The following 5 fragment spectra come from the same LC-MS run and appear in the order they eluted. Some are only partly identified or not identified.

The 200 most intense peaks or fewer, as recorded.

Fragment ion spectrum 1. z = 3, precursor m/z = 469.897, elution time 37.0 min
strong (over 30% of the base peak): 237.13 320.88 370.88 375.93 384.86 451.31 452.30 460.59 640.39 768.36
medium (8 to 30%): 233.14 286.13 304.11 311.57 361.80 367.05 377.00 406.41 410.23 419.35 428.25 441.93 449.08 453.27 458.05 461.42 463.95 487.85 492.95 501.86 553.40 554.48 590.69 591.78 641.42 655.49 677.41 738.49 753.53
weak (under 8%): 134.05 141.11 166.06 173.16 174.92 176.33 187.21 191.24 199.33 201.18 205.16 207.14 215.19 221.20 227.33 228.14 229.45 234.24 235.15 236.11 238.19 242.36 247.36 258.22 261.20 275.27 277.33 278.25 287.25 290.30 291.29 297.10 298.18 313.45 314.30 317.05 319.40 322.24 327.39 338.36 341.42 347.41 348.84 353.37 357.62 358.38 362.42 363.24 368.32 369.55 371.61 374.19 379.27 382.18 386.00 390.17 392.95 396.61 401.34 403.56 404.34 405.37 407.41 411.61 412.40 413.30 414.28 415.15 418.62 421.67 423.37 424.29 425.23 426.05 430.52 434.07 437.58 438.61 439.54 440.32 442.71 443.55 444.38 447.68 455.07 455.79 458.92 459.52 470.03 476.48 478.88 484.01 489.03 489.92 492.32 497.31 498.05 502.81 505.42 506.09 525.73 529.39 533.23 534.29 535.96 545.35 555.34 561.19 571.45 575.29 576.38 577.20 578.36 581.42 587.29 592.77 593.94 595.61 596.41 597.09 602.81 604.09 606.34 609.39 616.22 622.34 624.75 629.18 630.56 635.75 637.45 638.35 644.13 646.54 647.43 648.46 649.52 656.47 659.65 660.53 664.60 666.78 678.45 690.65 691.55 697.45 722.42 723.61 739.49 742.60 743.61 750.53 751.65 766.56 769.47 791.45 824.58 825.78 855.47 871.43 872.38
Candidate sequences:
* TTHVDTISFSN(+0.98)GK | good
Chemical formula: C60H94N16O23
Theoretical neutral mass: 1406.6678 Da
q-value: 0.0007
Source protein: Arabinoxylan arabinofuranohydrolase (SAMN02745229_01657, A0A1M5YP39)
Taxon: Butyrivibrio fibrisolvens
Stretches of unproven order: T1-T6, S10-K13
Peaks accounted for: 320.88 = y6++, 375.93 = b7-H2O++, 384.86 = b7++, 406.41 = y4, 407.41 = y4 13C, 492.95 = b9-H2O++, 501.86 = b9++, 553.40 = y5, 640.39 = y6, 641.42 = y6 13C, 655.49 = b6, 656.47 = b6 13C, 753.53 = y7, 768.36 = b7, 769.47 = b7 13C, 855.47 = b8

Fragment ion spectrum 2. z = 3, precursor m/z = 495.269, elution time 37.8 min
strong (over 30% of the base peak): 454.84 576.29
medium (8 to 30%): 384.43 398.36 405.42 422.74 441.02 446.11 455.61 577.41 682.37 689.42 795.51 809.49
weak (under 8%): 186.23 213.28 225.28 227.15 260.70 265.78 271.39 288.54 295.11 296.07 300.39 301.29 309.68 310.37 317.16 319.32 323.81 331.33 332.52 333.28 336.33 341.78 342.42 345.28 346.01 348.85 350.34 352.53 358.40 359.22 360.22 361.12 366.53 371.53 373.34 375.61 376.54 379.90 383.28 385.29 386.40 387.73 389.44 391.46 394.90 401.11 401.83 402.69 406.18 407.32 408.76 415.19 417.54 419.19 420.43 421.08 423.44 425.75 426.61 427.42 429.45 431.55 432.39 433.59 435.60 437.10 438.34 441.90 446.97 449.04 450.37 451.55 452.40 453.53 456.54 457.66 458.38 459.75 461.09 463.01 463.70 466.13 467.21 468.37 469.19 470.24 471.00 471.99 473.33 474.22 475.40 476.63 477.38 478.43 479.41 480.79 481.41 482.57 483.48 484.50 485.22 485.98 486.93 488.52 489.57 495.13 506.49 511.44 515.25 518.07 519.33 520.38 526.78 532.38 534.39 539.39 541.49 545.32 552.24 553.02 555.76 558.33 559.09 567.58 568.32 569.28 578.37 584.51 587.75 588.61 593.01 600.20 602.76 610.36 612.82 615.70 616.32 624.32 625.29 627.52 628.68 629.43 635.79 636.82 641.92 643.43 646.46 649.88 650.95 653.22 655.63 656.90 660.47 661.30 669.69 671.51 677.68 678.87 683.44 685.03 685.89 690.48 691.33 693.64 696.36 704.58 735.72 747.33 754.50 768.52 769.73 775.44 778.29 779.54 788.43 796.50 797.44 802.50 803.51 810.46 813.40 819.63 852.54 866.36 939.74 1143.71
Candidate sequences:
* LVHQGM(+15.99)ILGSN(+0.98)GIK | good
Chemical formula: C64H110N18O20S
Theoretical neutral mass: 1482.7864 Da
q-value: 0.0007
Source protein: Leucine--tRNA ligase (leuS, A0A1M6BID4)
Taxon: Butyrivibrio fibrisolvens
Stretches of unproven order: V2-M6, N11-G12, I13-K14
Peaks accounted for: 341.78 = b6++, 345.28 = y7++, 398.36 = b7++, 401.83 = y8++, 432.39 = y4, 446.11 = b8-H2O++ or b8-NH3++, 454.84 = b8++, 483.48 = b9++, 519.33 = y5, 520.38 = y5 13C, 558.33 = y6-H2O, 576.29 = y6, 577.41 = y6 13C, 612.82 = b12++, 682.37 = b6, 683.44 = b6 13C, 685.89 = y13++, 689.42 = y7, 690.48 = y7 13C, 795.51 = b7, 796.50 = b7 13C, 802.50 = y8

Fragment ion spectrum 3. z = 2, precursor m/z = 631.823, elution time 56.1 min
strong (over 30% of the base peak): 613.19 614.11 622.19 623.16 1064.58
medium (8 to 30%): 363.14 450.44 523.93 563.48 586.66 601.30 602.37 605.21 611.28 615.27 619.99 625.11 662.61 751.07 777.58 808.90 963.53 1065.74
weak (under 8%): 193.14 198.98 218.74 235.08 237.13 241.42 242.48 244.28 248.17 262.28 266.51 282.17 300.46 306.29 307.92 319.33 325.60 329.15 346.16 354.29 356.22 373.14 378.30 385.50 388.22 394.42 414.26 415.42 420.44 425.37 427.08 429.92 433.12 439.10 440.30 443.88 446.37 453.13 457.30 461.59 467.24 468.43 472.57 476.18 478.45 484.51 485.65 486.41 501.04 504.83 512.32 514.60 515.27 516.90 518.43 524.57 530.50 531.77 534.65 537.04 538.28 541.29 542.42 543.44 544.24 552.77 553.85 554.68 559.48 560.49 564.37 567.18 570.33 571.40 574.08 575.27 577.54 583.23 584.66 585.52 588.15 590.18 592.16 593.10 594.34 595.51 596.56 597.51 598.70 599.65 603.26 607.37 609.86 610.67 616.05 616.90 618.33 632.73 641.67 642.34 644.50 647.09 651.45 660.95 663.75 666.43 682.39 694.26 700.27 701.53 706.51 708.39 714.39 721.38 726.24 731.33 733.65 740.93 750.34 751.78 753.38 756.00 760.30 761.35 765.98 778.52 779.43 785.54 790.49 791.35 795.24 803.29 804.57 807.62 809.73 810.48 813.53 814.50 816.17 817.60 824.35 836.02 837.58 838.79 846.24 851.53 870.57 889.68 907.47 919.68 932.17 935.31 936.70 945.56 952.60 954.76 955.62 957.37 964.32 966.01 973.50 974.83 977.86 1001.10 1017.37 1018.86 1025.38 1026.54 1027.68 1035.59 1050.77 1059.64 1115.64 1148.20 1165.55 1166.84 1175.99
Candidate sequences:
* PTTWDVLSTSR | firm
Chemical formula: C55H87N15O19
Theoretical neutral mass: 1261.6303 Da
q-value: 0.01
Source protein: Oligopeptide transport system substrate-binding protein (SAMN02745229_00303, A0A1M5QH46)
Taxon: Butyrivibrio fibrisolvens
Stretches of unproven order: P1-T2, S10-R11
Peaks accounted for: 262.28 = y2, 363.14 = y3, 450.44 = y4, 523.93 = y9-H2O++, 563.48 = y5, 564.37 = y5 13C, 601.30 = b5, 602.37 = b5 13C, 623.16 = precursor-H2O++, 662.61 = y6, 663.75 = y6 13C, 682.39 = b6-H2O, 777.58 = y7, 778.52 = y7 13C, 813.53 = b7, 945.56 = y8-H2O, 963.53 = y8, 1064.58 = y9, 1065.74 = y9 13C

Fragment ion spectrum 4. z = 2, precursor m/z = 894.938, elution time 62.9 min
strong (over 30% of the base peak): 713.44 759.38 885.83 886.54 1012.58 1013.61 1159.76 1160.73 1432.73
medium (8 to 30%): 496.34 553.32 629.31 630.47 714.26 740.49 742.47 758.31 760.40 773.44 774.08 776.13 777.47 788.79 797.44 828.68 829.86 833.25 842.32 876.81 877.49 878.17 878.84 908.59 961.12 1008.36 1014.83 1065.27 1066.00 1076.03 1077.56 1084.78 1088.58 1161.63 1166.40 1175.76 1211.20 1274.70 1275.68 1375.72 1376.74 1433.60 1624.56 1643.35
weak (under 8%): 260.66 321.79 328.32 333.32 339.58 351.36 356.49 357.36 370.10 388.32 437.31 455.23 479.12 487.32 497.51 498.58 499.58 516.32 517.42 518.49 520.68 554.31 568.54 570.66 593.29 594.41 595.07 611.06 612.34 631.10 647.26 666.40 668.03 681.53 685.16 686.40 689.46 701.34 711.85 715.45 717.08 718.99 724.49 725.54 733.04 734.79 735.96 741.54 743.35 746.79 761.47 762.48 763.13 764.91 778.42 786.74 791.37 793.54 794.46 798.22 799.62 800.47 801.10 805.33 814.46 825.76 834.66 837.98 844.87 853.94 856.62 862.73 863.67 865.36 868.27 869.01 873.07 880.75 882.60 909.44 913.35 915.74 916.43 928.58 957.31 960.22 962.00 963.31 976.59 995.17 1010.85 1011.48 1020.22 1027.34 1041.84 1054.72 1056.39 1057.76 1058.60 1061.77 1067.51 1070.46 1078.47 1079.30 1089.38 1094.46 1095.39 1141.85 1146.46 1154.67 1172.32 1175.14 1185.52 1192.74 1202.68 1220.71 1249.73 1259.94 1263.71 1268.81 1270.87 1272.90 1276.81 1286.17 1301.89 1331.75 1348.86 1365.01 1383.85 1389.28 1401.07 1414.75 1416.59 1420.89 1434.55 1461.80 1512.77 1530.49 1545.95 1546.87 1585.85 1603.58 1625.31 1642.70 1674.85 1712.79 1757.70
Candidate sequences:
* NQ(+0.98)LGTDFPSDPVEQLK | speculative
* N(+0.98)QLGTDFPSDPVEQLK | speculative
* NQLGTDFPSDPVEQLK selected as M+1 | speculative
Peaks accounted for for the leading candidate: 388.32 = y3, 487.32 = a5, 517.42 = y4, 612.34 = b6-H2O, 713.44 = y6, 714.26 = y6 13C, 759.38 = b7-H2O, 773.44 = y14++, 777.47 = b7, 778.42 = b7 13C, 885.83 = precursor-H2O++, 1012.58 = y9, 1013.61 = y9 13C, 1159.76 = y10, 1274.70 = y11, 1275.68 = y11 13C, 1375.72 = y12, 1414.75 = y13-H2O, 1432.73 = y13, 1433.60 = y13 13C, 1512.77 = b14-NH3, 1674.85 = y15

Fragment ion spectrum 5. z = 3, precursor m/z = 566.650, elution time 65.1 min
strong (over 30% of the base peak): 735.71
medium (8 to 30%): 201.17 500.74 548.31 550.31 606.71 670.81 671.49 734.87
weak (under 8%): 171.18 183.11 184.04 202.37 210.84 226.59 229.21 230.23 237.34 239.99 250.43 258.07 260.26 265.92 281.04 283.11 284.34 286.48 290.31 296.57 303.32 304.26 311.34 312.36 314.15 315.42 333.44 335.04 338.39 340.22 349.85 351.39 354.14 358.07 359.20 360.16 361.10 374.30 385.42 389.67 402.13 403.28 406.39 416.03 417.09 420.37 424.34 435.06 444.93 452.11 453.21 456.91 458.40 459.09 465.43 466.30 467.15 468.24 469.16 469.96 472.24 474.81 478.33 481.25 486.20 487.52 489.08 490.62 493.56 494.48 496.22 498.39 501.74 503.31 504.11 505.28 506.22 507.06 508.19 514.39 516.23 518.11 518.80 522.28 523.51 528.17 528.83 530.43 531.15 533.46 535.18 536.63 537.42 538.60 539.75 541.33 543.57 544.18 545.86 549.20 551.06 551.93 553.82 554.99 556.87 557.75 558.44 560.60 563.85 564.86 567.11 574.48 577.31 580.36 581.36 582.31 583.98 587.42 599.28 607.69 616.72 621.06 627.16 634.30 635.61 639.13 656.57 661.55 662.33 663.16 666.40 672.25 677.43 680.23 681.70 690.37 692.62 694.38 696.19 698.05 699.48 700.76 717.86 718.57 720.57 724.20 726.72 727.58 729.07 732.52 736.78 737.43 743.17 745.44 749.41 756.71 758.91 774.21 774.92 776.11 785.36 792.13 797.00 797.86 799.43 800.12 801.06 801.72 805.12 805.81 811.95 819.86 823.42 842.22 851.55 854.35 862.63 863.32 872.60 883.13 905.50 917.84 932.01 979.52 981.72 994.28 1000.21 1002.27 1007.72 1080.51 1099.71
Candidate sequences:
* DLEQIVGLQ(+0.98)TDKPLK | good
Chemical formula: C75H128N18O26
Theoretical neutral mass: 1696.9247 Da
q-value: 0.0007
Stretches of unproven order: D1-L2, G7-K15
Peaks accounted for: 201.17 = a2, 229.21 = b2, 358.07 = b3, 359.20 = b3 13C, 500.74 = y9++, 599.28 = b5, 606.71 = y11++, 670.81 = y12++, 735.71 = y13++

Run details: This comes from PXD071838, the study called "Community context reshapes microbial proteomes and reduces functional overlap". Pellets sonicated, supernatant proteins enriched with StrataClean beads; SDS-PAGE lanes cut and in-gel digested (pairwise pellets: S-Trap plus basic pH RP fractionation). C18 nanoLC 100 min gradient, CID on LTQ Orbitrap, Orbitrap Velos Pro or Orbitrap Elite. Proteolysis: trypsin. Peptides were fragmented with CID. Fragment tolerance: 0.5 m/z.